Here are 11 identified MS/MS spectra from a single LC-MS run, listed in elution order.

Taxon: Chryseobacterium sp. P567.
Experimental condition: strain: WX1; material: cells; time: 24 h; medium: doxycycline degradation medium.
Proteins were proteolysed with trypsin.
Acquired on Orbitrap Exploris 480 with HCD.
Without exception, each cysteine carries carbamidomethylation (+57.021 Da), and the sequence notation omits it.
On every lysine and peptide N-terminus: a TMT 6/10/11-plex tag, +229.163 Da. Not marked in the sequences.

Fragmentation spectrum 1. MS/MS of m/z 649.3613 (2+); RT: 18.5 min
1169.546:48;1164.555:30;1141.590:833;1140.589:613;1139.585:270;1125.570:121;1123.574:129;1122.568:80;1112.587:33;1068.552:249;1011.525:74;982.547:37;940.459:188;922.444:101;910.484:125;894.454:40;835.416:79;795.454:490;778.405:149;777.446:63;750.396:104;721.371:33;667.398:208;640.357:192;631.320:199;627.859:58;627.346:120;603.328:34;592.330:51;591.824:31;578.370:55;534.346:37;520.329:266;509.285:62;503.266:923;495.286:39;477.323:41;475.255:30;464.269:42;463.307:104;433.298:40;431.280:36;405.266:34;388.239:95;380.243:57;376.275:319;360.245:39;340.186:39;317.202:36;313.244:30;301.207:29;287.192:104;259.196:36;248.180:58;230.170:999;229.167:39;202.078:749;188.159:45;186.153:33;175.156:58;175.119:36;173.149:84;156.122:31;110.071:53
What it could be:
1. GTDQFGSK (prob. 0.99)
Precursor error: +0.1 ppm
Share of listed intensity explained: 47%
Fragment ions:
1169.546:48 <?>;1164.555:30 <?>;1141.590:833 <?>;1140.589:613 <?>;1139.585:270 <?>;1125.570:121 <?>;1123.574:129 <?>;1122.568:80 <?>;1112.587:33 <?>;1068.552:249 <?>;1011.525:74 <y7>;982.547:37 <?>;940.459:188 <?>;922.444:101 <b7>;910.484:125 <y6>;894.454:40 <a7>;835.416:79 <b6>;795.454:490 <y5>;778.405:149 <?>;777.446:63 <y5-H2O>;750.396:104 <?>;721.371:33 <?>;667.398:208 <y4>;640.357:192 <precursor-H2O(2+)>;631.320:199 <b4>;627.859:58 <?>;627.346:120 <?>;603.328:34 <a4>;592.330:51 <?>;591.824:31 <?>;578.370:55 <?>;534.346:37 <?>;520.329:266 <y3>;509.285:62 <?>;503.266:923 <b3>;495.286:39 <?>;477.323:41 <?>;475.255:30 <?>;464.269:42 <?>;463.307:104 <y2>;433.298:40 <?>;431.280:36 <?>;405.266:34 <?>;388.239:95 <b2>;380.243:57 <?>;376.275:319 <y1>;360.245:39 <a2>;340.186:39 <?>;317.202:36 <?>;313.244:30 <?>;301.207:29 <?>;287.192:104 <b1>;259.196:36 <a1>;248.180:58 <?>;230.170:999 <tag ion>;229.167:39 <?>;202.078:749 <?>;188.159:45 <?>;186.153:33 <?>;175.156:58 <?>;175.119:36 <?>;173.149:84 <?>;156.122:31 <?>;110.071:53 <?>

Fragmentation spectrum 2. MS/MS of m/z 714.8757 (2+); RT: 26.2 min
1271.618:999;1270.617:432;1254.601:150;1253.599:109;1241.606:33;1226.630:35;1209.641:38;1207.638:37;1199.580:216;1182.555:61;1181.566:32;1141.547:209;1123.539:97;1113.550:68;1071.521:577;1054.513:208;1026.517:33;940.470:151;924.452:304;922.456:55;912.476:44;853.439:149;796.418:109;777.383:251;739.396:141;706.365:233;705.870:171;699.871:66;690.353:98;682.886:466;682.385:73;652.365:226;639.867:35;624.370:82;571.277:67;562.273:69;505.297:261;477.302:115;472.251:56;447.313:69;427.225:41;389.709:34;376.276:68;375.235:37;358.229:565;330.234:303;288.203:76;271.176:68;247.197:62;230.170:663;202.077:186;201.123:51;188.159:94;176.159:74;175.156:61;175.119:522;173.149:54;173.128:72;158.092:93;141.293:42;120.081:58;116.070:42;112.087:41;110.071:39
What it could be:
1. QFFSGGSNSIR (prob. 0.99)
Precursor error: +0.6 ppm
Share of listed intensity explained: 62%
Fragment ions:
1271.618:999 <?>;1270.617:432 <?>;1254.601:150 <?>;1253.599:109 <?>;1241.606:33 <?>;1226.630:35 <?>;1209.641:38 <?>;1207.638:37 <?>;1199.580:216 <?>;1182.555:61 <?>;1181.566:32 <?>;1141.547:209 <b9>;1123.539:97 <b9-H2O>;1113.550:68 <a9>;1071.521:577 <y10>;1054.513:208 <b8>;1026.517:33 <a8>;940.470:151 <b7>;924.452:304 <y9>;922.456:55 <b7-H2O>;912.476:44 <a7>;853.439:149 <b6>;796.418:109 <b5>;777.383:251 <y8>;739.396:141 <b4>;706.365:233 <precursor-NH3(2+)>;705.870:171 <precursor-H2O(2+)>;699.871:66 <?>;690.353:98 <y7>;682.886:466 <?>;682.385:73 <?>;652.365:226 <b3>;639.867:35 <?>;624.370:82 <a3>;571.277:67 <?>;562.273:69 <?>;505.297:261 <b2>;477.302:115 <a2>;472.251:56 <y4-NH3>;447.313:69 <?>;427.225:41 <?>;389.709:34 <?>;376.276:68 <?>;375.235:37 <y3>;358.229:565 <b1>;330.234:303 <a1>;288.203:76 <y2>;271.176:68 <y2-NH3>;247.197:62 <?>;230.170:663 <tag ion>;202.077:186 <?>;201.123:51 <internal SI>;188.159:94 <?>;176.159:74 <?>;175.156:61 <?>;175.119:522 <y1>;173.149:54 <?>;173.128:72 <internal SI-CO>;158.092:93 <y1-NH3>;141.293:42 <?>;120.081:58 <immonium F>;116.070:42 <?>;112.087:41 <immonium R-NH3>;110.071:39 <?>

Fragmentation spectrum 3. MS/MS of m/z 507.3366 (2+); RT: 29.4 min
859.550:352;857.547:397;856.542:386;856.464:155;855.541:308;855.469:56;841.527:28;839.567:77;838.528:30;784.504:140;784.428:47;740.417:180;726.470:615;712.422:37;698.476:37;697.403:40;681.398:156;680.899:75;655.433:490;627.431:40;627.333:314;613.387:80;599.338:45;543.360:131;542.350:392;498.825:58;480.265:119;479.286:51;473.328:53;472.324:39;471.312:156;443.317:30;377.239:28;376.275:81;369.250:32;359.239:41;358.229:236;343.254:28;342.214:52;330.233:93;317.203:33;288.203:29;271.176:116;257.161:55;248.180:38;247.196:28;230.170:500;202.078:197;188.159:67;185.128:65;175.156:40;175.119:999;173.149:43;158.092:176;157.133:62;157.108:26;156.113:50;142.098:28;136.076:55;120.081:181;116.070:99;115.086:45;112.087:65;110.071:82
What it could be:
1. QIALAIR (prob. 0.98)
Precursor error: -0.9 ppm
Share of listed intensity explained: 51%
Fragment ions:
859.550:352 <?>;857.547:397 <?>;856.542:386 <?>;856.464:155 <?>;855.541:308 <?>;855.469:56 <?>;841.527:28 <?>;839.567:77 <?>;838.528:30 <?>;784.504:140 <?>;784.428:47 <?>;740.417:180 <?>;726.470:615 <b5>;712.422:37 <?>;698.476:37 <a5>;697.403:40 <?>;681.398:156 <?>;680.899:75 <?>;655.433:490 <b4>;627.431:40 <?>;627.333:314 <?>;613.387:80 <?>;599.338:45 <?>;543.360:131 <y5>;542.350:392 <b3>;498.825:58 <precursor-NH3(2+)>;480.265:119 <?>;479.286:51 <?>;473.328:53 <?>;472.324:39 <y4>;471.312:156 <b2>;443.317:30 <a2>;377.239:28 <?>;376.275:81 <?>;369.250:32 <internal IALA>;359.239:41 <y3>;358.229:236 <b1>;343.254:28 <?>;342.214:52 <y3-NH3>;330.233:93 <a1>;317.203:33 <?>;288.203:29 <y2>;271.176:116 <y2-NH3>;257.161:55 <?>;248.180:38 <?>;247.196:28 <?>;230.170:500 <tag ion>;202.078:197 <?>;188.159:67 <?>;185.128:65 <internal IA>;175.156:40 <?>;175.119:999 <y1>;173.149:43 <?>;158.092:176 <y1-NH3>;157.133:62 <internal IA-CO>;157.108:26 <y1-H2O>;156.113:50 <?>;142.098:28 <?>;136.076:55 <?>;120.081:181 <?>;116.070:99 <?>;115.086:45 <?>;112.087:65 <immonium R-NH3>;110.071:82 <?>

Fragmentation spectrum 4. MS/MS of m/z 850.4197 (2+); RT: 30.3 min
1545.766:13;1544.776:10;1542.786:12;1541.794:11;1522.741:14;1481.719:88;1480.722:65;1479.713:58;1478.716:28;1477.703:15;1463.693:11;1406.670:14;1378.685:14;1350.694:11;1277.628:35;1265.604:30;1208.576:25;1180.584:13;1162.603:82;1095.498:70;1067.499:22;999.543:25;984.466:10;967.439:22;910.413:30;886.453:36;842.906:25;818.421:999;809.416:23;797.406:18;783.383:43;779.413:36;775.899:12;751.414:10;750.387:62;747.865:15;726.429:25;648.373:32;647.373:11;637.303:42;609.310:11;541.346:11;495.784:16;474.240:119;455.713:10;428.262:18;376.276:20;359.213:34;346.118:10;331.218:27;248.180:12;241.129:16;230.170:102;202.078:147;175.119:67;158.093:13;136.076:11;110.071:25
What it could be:
1. EDYLCGQIGLM(ox)R (prob. 0.99)
Precursor error: -1.4 ppm
Share of listed intensity explained: 70%
Fragment ions:
1545.766:13 <?>;1544.776:10 <?>;1542.786:12 <?>;1541.794:11 <?>;1522.741:14 <?>;1481.719:88 <?>;1480.722:65 <?>;1479.713:58 <?>;1478.716:28 <?>;1477.703:15 <?>;1463.693:11 <?>;1406.670:14 <?>;1378.685:14 <b10>;1350.694:11 <a10>;1277.628:35 <y11-CH4SO>;1265.604:30 <b9>;1208.576:25 <b8>;1180.584:13 <a8>;1162.603:82 <y10-CH4SO>;1095.498:70 <b7>;1067.499:22 <a7>;999.543:25 <y9-CH4SO>;984.466:10 <?>;967.439:22 <b6>;910.413:30 <b5>;886.453:36 <y8-CH4SO>;842.906:25 <?>;818.421:999 <precursor-CH4SO(2+)>;809.416:23 <?>;797.406:18 <?>;783.383:43 <?>;779.413:36 <?>;775.899:12 <?>;751.414:10 <?>;750.387:62 <b4>;747.865:15 <?>;726.429:25 <y7-CH4SO>;648.373:32 <?>;647.373:11 <?>;637.303:42 <b3>;609.310:11 <a3>;541.346:11 <y5-CH4SO>;495.784:16 <?>;474.240:119 <b2>;455.713:10 <?>;428.262:18 <y4-CH4SO>;376.276:20 <?>;359.213:34 <b1>;346.118:10 <internal CGQ>;331.218:27 <a1>;248.180:12 <?>;241.129:16 <?>;230.170:102 <tag ion>;202.078:147 <?>;175.119:67 <y1>;158.093:13 <y1-NH3>;136.076:11 <immonium Y>;110.071:25 <?>

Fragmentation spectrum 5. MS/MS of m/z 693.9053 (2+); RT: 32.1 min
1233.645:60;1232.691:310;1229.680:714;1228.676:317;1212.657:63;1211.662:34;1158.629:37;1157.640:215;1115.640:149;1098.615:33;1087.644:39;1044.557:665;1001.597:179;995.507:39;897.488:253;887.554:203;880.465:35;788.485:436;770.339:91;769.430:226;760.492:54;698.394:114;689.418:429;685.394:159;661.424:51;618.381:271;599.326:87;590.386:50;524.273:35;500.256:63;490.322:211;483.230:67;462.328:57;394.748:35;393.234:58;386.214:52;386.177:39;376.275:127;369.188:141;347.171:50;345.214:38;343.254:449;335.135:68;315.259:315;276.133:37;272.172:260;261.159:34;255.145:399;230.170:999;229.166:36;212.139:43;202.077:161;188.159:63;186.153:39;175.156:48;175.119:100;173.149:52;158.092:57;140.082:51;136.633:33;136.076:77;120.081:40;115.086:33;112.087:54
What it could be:
1. LFQAVVNNPR (prob. 0.99)
Precursor error: -1.6 ppm
Share of listed intensity explained: 70%
Fragment ions:
1233.645:60 <?>;1232.691:310 <?>;1229.680:714 <?>;1228.676:317 <?>;1212.657:63 <?>;1211.662:34 <?>;1158.629:37 <?>;1157.640:215 <?>;1115.640:149 <b8>;1098.615:33 <b8-NH3>;1087.644:39 <a8>;1044.557:665 <y9>;1001.597:179 <b7>;995.507:39 <?>;897.488:253 <y8>;887.554:203 <b6>;880.465:35 <y8-NH3>;788.485:436 <b5>;770.339:91 <?>;769.430:226 <y7>;760.492:54 <a5>;698.394:114 <y6>;689.418:429 <b4>;685.394:159 <precursor-NH3(2+)>;661.424:51 <a4>;618.381:271 <b3>;599.326:87 <y5>;590.386:50 <a3>;524.273:35 <?>;500.256:63 <y4>;490.322:211 <b2>;483.230:67 <y4-NH3>;462.328:57 <a2>;394.748:35 <?>;393.234:58 <?>;386.214:52 <y3>;386.177:39 <?>;376.275:127 <?>;369.188:141 <y3-NH3>;347.171:50 <internal FQA>;345.214:38 <?>;343.254:449 <b1>;335.135:68 <?>;315.259:315 <a1>;276.133:37 <internal FQ>;272.172:260 <y2>;261.159:34 <?>;255.145:399 <y2-NH3>;230.170:999 <tag ion>;229.166:36 <?>;212.139:43 <?>;202.077:161 <?>;188.159:63 <?>;186.153:39 <?>;175.156:48 <?>;175.119:100 <y1>;173.149:52 <?>;158.092:57 <y1-NH3>;140.082:51 <?>;136.633:33 <?>;136.076:77 <?>;120.081:40 <immonium F>;115.086:33 <?>;112.087:54 <immonium R-NH3>

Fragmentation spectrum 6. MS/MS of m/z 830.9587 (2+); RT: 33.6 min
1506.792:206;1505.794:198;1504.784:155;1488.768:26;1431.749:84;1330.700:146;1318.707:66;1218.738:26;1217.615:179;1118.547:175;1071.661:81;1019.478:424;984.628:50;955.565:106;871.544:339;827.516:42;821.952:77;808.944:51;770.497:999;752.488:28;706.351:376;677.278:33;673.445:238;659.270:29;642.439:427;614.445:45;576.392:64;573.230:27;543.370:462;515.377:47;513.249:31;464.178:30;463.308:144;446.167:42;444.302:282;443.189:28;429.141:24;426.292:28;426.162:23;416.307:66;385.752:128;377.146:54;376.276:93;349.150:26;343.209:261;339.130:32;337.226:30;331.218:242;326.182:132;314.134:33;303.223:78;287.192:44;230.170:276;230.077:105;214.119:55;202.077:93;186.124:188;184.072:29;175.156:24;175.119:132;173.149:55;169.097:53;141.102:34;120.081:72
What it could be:
1. TIVVPTDFSEPAR (prob. 0.99)
Precursor error: -0.4 ppm
Share of listed intensity explained: 52%
Fragment ions:
1506.792:206 <?>;1505.794:198 <?>;1504.784:155 <?>;1488.768:26 <?>;1431.749:84 <?>;1330.700:146 <y12>;1318.707:66 <b10>;1218.738:26 <?>;1217.615:179 <y11>;1118.547:175 <y10>;1071.661:81 <?>;1019.478:424 <y9>;984.628:50 <?>;955.565:106 <b7>;871.544:339 <?>;827.516:42 <?>;821.952:77 <precursor-H2O(2+)>;808.944:51 <?>;770.497:999 <?>;752.488:28 <?>;706.351:376 <y6>;677.278:33 <internal PTDFSE>;673.445:238 <?>;659.270:29 <?>;642.439:427 <b4>;614.445:45 <a4>;576.392:64 <?>;573.230:27 <?>;543.370:462 <b3>;515.377:47 <a3>;513.249:31 <?>;464.178:30 <?>;463.308:144 <?>;446.167:42 <?>;444.302:282 <b2>;443.189:28 <?>;429.141:24 <?>;426.292:28 <b2-H2O>;426.162:23 <?>;416.307:66 <a2>;385.752:128 <?>;377.146:54 <?>;376.276:93 <?>;349.150:26 <?>;343.209:261 <y3>;339.130:32 <?>;337.226:30 <?>;331.218:242 <b1>;326.182:132 <y3-NH3>;314.134:33 <internal PTD>;303.223:78 <a1>;287.192:44 <?>;230.170:276 <tag ion>;230.077:105 <?>;214.119:55 <?>;202.077:93 <?>;186.124:188 <?>;184.072:29 <?>;175.156:24 <?>;175.119:132 <y1>;173.149:55 <?>;169.097:53 <internal PA>;141.102:34 <internal PA-CO>;120.081:72 <immonium F>

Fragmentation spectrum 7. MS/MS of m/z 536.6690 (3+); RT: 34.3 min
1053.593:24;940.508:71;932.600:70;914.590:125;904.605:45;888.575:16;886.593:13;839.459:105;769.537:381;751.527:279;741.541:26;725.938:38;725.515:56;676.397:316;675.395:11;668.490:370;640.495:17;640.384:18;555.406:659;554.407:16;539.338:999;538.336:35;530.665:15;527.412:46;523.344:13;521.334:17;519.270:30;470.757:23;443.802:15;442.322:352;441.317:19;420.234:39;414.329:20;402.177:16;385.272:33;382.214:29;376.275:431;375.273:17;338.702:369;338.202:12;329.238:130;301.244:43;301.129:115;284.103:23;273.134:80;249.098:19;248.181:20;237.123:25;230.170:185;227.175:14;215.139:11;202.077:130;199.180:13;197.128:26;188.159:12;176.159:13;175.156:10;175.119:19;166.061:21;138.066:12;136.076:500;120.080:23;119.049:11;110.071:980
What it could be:
1. VLIITYHYK (prob. 0.99)
Precursor error: -0.0 ppm
Share of listed intensity explained: 91%
Fragment ions:
1053.593:24 <y6>;940.508:71 <y5>;932.600:70 <b6>;914.590:125 <b6-H2O>;904.605:45 <a6>;888.575:16 <?>;886.593:13 <?>;839.459:105 <y4>;769.537:381 <b5>;751.527:279 <b5-H2O>;741.541:26 <a5>;725.938:38 <?>;725.515:56 <?>;676.397:316 <y3>;675.395:11 <?>;668.490:370 <b4>;640.495:17 <a4>;640.384:18 <y8(2+)>;555.406:659 <b3>;554.407:16 <?>;539.338:999 <y2>;538.336:35 <?>;530.665:15 <precursor-H2O(3+)>;527.412:46 <a3>;523.344:13 <?>;521.334:17 <?>;519.270:30 <?>;470.757:23 <y5(2+)>;443.802:15 <?>;442.322:352 <b2>;441.317:19 <?>;420.234:39 <y4(2+)>;414.329:20 <a2>;402.177:16 <internal TYH>;385.272:33 <?>;382.214:29 <?>;376.275:431 <y1>;375.273:17 <?>;338.702:369 <y3(2+)>;338.202:12 <?>;329.238:130 <b1>;301.244:43 <a1>;301.129:115 <internal YH>;284.103:23 <?>;273.134:80 <internal YH-CO>;249.098:19 <?>;248.181:20 <?>;237.123:25 <?>;230.170:185 <tag ion>;227.175:14 <internal LI>;215.139:11 <internal IT>;202.077:130 <?>;199.180:13 <internal LI-CO>;197.128:26 <internal IT-H2O>;188.159:12 <?>;176.159:13 <?>;175.156:10 <?>;175.119:19 <?>;166.061:21 <?>;138.066:12 <?>;136.076:500 <immonium Y>;120.080:23 <?>;119.049:11 <?>;110.071:980 <immonium H>

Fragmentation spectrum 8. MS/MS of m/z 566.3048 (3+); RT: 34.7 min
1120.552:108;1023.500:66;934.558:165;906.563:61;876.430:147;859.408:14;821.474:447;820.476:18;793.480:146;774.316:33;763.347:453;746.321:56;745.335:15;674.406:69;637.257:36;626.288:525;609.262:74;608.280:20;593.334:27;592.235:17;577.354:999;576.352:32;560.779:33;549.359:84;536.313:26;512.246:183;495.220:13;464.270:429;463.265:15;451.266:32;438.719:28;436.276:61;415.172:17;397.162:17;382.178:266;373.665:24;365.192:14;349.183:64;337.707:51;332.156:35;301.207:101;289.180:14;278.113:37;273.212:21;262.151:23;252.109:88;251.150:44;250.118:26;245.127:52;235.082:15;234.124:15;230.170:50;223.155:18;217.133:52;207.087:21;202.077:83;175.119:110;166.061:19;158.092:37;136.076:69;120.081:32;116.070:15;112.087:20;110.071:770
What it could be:
1. AYLPFLHNYSSR (prob. 0.99)
Precursor error: -0.6 ppm
Share of listed intensity explained: 93%
Fragment ions:
1120.552:108 <y9>;1023.500:66 <y8>;934.558:165 <b6>;906.563:61 <a6>;876.430:147 <y7>;859.408:14 <y7-NH3>;821.474:447 <b5>;820.476:18 <?>;793.480:146 <a5>;774.316:33 <?>;763.347:453 <y6>;746.321:56 <y6-NH3>;745.335:15 <y6-H2O>;674.406:69 <b4>;637.257:36 <?>;626.288:525 <y5>;609.262:74 <y5-NH3>;608.280:20 <y5-H2O>;593.334:27 <b8(2+)>;592.235:17 <?>;577.354:999 <b3>;576.352:32 <?>;560.779:33 <y9(2+)>;549.359:84 <a3>;536.313:26 <b7(2+)>;512.246:183 <y4>;495.220:13 <y4-NH3>;464.270:429 <b2>;463.265:15 <?>;451.266:32 <?>;438.719:28 <y7(2+)>;436.276:61 <a2>;415.172:17 <internal HNY>;397.162:17 <?>;382.178:266 <y6(2+)>;373.665:24 <y6-NH3(2+)>;365.192:14 <internal LHN>;349.183:64 <y3>;337.707:51 <?>;332.156:35 <y3-NH3>;301.207:101 <b1>;289.180:14 <?>;278.113:37 <internal NY>;273.212:21 <a1>;262.151:23 <y2>;252.109:88 <internal HN>;251.150:44 <internal LH>;250.118:26 <internal NY-CO>;245.127:52 <y2-NH3>;235.082:15 <?>;234.124:15 <?>;230.170:50 <tag ion>;223.155:18 <internal LH-CO>;217.133:52 <?>;207.087:21 <?>;202.077:83 <?>;175.119:110 <y1>;166.061:19 <?>;158.092:37 <y1-NH3>;136.076:69 <immonium Y>;120.081:32 <immonium F>;116.070:15 <?>;112.087:20 <immonium R-NH3>;110.071:770 <immonium H>

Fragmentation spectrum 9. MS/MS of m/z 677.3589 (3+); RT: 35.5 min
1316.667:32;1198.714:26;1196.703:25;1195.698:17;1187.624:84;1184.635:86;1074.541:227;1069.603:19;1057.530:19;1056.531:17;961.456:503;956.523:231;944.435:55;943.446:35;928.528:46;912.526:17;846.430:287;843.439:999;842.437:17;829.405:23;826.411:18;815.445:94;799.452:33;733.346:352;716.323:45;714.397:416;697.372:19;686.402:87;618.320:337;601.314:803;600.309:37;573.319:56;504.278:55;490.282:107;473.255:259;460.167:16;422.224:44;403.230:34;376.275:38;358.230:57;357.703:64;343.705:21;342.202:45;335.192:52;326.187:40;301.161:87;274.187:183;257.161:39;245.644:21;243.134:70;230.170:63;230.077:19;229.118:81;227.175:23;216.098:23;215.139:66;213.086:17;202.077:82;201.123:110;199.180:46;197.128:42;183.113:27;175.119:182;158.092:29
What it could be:
1. QDQIEILDIDNTEVR (prob. 0.99)
Precursor error: +0.9 ppm
Share of listed intensity explained: 89%
Fragment ions:
1316.667:32 <y11>;1198.714:26 <?>;1196.703:25 <?>;1195.698:17 <?>;1187.624:84 <y10>;1184.635:86 <b8>;1074.541:227 <y9>;1069.603:19 <b7>;1057.530:19 <y9-H2O iso1>;1056.531:17 <y9-H2O>;961.456:503 <y8>;956.523:231 <b6>;944.435:55 <y8-NH3>;943.446:35 <y8-H2O>;928.528:46 <a6>;912.526:17 <?>;846.430:287 <y7>;843.439:999 <b5>;842.437:17 <?>;829.405:23 <y7-NH3>;826.411:18 <b5-NH3>;815.445:94 <a5>;799.452:33 <?>;733.346:352 <y6>;716.323:45 <y6-NH3>;714.397:416 <b4>;697.372:19 <b4-NH3>;686.402:87 <a4>;618.320:337 <y5>;601.314:803 <b3>;600.309:37 <y5-H2O>;573.319:56 <a3>;504.278:55 <y4>;490.282:107 <?>;473.255:259 <b2>;460.167:16 <internal DNTE>;422.224:44 <?>;403.230:34 <y3>;376.275:38 <?>;358.230:57 <b1>;357.703:64 <?>;343.705:21 <?>;342.202:45 <internal ILD>;335.192:52 <?>;326.187:40 <?>;301.161:87 <?>;274.187:183 <y2>;257.161:39 <y2-NH3>;245.644:21 <?>;243.134:70 <internal IE>;230.170:63 <tag ion>;230.077:19 <internal DN>;229.118:81 <internal LD>;227.175:23 <internal IL>;216.098:23 <internal NT>;215.139:66 <internal IE-CO>;213.086:17 <?>;202.077:82 <?>;201.123:110 <internal LD-CO>;199.180:46 <internal IL-CO>;197.128:42 <?>;183.113:27 <?>;175.119:182 <y1>;158.092:29 <y1-NH3>

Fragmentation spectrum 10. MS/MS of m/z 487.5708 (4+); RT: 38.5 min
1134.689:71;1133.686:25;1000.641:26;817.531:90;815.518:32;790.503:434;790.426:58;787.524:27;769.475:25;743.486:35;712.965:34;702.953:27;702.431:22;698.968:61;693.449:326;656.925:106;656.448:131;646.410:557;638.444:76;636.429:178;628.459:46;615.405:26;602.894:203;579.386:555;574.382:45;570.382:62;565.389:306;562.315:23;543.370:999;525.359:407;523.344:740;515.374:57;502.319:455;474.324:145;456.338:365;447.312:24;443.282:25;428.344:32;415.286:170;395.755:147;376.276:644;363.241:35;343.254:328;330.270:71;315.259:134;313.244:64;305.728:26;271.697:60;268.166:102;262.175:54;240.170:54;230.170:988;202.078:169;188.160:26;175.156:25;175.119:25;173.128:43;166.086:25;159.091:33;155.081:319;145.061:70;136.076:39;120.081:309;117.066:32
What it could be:
1. IISISGKPGLFK (prob. 0.99)
Precursor error: +0.2 ppm
Share of listed intensity explained: 84%
Fragment ions:
1134.689:71 <?>;1133.686:25 <?>;1000.641:26 <?>;817.531:90 <?>;815.518:32 <?>;790.503:434 <y5>;790.426:58 <?>;787.524:27 <?>;769.475:25 <?>;743.486:35 <b5>;712.965:34 <b10(2+)>;702.953:27 <y9(2+)>;702.431:22 <?>;698.968:61 <?>;693.449:326 <y4>;656.925:106 <?>;656.448:131 <b4>;646.410:557 <y8(2+)>;638.444:76 <b4-H2O>;636.429:178 <y3>;628.459:46 <a4>;615.405:26 <internal ISGK>;602.894:203 <y7(2+)>;579.386:555 <b7(2+)>;574.382:45 <y6(2+)>;570.382:62 <b7-H2O(2+)>;565.389:306 <?>;562.315:23 <?>;543.370:999 <b3>;525.359:407 <b3-H2O>;523.344:740 <y2>;515.374:57 <a3>;502.319:455 <internal SGK>;474.324:145 <?>;456.338:365 <b2>;447.312:24 <?>;443.282:25 <?>;428.344:32 <a2>;415.286:170 <internal GK>;395.755:147 <y5(2+)>;376.276:644 <y1>;363.241:35 <?>;343.254:328 <b1>;330.270:71 <?>;315.259:134 <a1>;313.244:64 <?>;305.728:26 <?>;271.697:60 <?>;268.166:102 <internal PGL>;262.175:54 <y2(2+)>;240.170:54 <?>;230.170:988 <tag ion>;202.078:169 <?>;188.160:26 <?>;175.156:25 <?>;175.119:25 <?>;173.128:43 <?>;166.086:25 <?>;159.091:33 <?>;155.081:319 <internal PG>;145.061:70 <internal SG>;136.076:39 <?>;120.081:309 <immonium F>;117.066:32 <internal SG-CO>

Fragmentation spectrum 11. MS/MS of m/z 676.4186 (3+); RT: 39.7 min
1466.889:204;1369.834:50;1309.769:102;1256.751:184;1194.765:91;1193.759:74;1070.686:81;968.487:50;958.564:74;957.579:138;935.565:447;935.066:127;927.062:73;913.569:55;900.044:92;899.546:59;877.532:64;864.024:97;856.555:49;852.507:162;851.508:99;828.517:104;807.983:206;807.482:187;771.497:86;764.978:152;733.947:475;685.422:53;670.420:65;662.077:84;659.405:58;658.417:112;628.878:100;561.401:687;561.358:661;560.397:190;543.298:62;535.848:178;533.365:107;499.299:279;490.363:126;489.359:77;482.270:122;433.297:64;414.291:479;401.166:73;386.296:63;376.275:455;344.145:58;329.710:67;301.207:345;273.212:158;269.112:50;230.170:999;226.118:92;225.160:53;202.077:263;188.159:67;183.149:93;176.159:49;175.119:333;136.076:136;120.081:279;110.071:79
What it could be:
1. ALFPIGELTKPQVR (prob. 0.99)
Precursor error: -0.2 ppm
Share of listed intensity explained: 60%
Fragment ions:
1466.889:204 <y11>;1369.834:50 <y10>;1309.769:102 <?>;1256.751:184 <y9>;1194.765:91 <?>;1193.759:74 <?>;1070.686:81 <y7>;968.487:50 <?>;958.564:74 <?>;957.579:138 <?>;935.565:447 <?>;935.066:127 <?>;927.062:73 <b13(2+)>;913.569:55 <?>;900.044:92 <?>;899.546:59 <?>;877.532:64 <b12(2+)>;864.024:97 <y13(2+)>;856.555:49 <y5>;852.507:162 <?>;851.508:99 <?>;828.517:104 <b6>;807.983:206 <y12(2+) iso1>;807.482:187 <y12(2+)>;771.497:86 <b5>;764.978:152 <b10(2+)>;733.947:475 <y11(2+)>;685.422:53 <y10(2+)>;670.420:65 <precursor-H2O(3+)>;662.077:84 <?>;659.405:58 <?>;658.417:112 <b4>;628.878:100 <y9(2+)>;561.401:687 <?>;561.358:661 <b3>;560.397:190 <?>;543.298:62 <?>;535.848:178 <y7(2+)>;533.365:107 <a3>;499.299:279 <y4>;490.363:126 <?>;489.359:77 <?>;482.270:122 <y4-NH3>;433.297:64 <?>;414.291:479 <b2>;401.166:73 <?>;386.296:63 <a2>;376.275:455 <?>;344.145:58 <?>;329.710:67 <?>;301.207:345 <b1>;273.212:158 <a1>;269.112:50 <?>;230.170:999 <tag ion>;226.118:92 <internal PQ>;225.160:53 <?>;202.077:263 <?>;188.159:67 <?>;183.149:93 <?>;176.159:49 <?>;175.119:333 <y1>;136.076:136 <?>;120.081:279 <immonium F>;110.071:79 <?>